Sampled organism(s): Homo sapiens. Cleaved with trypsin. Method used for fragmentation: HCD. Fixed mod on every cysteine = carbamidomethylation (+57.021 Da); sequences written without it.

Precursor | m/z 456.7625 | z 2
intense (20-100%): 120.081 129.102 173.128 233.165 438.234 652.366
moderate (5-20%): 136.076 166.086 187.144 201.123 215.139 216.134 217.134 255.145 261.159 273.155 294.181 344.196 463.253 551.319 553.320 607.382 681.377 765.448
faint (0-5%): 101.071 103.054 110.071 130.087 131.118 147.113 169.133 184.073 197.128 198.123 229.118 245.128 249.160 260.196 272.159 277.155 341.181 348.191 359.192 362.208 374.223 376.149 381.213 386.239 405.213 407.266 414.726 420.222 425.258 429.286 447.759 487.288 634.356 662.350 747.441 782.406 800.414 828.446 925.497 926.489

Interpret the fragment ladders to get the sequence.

The precursor sits at m/z 456.7625 with charge 2+, so the neutral mass is 911.510 Da.

y ions: C-terminus first, starting mass water plus a proton (19.018):
y1 166.086: +147.068 = F
y2 294.181: +128.095 = K
y3 381.213: +87.032 = S
y4 438.234: +57.021 = G
y5 551.319: +113.085 = L/I
y6 652.366: +101.047 = T
y7 765.448: +113.082 = L/I
From: last y ion; to: whole peptide (MH+); difference: 147.07 = F

b series read N-terminus first; origin at a proton (1.007):
b2 261.159: +260.152 = a gap that fits F + L/I (order open)
b3 362.208: +101.049 = T
b 747.441: +385.233 = a gap that this step does not resolve
Going from the last b ion to the whole peptide (MH+ minus water): 147.07 = F

Calculated mass 911.512 Da; matched peptide FLTLGSKF. The mass differences alone cannot distinguish L from I.

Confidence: very strong, 99%
What each peak is: immonium F at 120.081; y1 at 166.086; internal LT-CO at 187.144; internal LT-H2O at 197.128; internal SK-H2O at 198.123; internal LT at 215.139; internal SK at 216.134; a2 at 233.165; internal GSK-H2O at 255.145; b2 at 261.159; internal TLG at 272.159; internal GSK at 273.155; y2-NH3 at 277.155; y2 at 294.181; b3-H2O at 344.196; internal TLGS at 359.192; b3 at 362.208; b7^2 at 374.223; y3 at 381.213; internal LGSK at 386.239; y4-H2O at 420.222; y4 at 438.234; parent-H2O^2 at 447.759; y5 at 551.319; y6-H2O at 634.356; y6 at 652.366; b7 at 747.441; y7 at 765.448